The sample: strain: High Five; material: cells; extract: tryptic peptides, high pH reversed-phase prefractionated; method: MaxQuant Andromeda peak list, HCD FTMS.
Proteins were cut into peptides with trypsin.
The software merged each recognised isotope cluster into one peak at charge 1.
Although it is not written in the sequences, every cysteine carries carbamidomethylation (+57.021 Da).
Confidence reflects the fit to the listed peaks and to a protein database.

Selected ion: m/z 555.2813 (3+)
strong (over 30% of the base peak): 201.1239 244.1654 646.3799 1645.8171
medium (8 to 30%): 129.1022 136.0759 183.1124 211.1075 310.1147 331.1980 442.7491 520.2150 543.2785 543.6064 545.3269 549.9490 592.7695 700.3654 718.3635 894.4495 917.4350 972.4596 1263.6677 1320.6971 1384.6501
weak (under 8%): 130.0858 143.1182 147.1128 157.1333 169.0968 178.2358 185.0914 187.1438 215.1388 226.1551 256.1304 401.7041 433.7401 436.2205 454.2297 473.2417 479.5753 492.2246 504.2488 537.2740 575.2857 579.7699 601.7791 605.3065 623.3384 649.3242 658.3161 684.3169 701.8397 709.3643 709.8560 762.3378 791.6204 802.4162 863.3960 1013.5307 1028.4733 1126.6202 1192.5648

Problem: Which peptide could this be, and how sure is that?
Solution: EVDGHLETHTTLSPK
Certainty: 0.99

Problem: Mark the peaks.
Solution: 147.1128: y(1); 244.1654: y(2); 331.1980: y(3); 545.3269: y(5); 646.3799: y(6); 442.7491: y(8)++; 1013.5307: y(9); 1126.6202: y(10); 1263.6677: y(11); 1320.6971: y(12); 718.3635: y(13)++; 129.1022: y(1)-H2O; 130.0858: y(1)-NH3; 226.1551: y(2)-H2O; 433.7401: y(8)-H2O++; 623.3384: y(11)-H2O++; 709.3643: y(13)-H2O++; 709.8560: y(13)-NH3++; 211.1075: b(2)-H2O; 520.2150: b(5)-H2O; 762.3378: b(7)-H2O; 863.3960: b(8)-H2O; 601.7791: b(11)-H2O++; 658.3161: b(12)-H2O++; 701.8397: b(13)-H2O++; 201.1239: a(2); 185.0914: internal-SP; 187.1438: internal-TL-CO; 215.1388: internal-TL; 310.1147: internal-DGH

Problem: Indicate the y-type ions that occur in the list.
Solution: y1, y2, y3, y5, y6, y8, y9, y10, y11, y12 and y13.

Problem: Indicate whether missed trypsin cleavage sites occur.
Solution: Count: 0.

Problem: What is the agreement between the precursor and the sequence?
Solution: Error +0.5 ppm vs. calculated m/z 555.2810.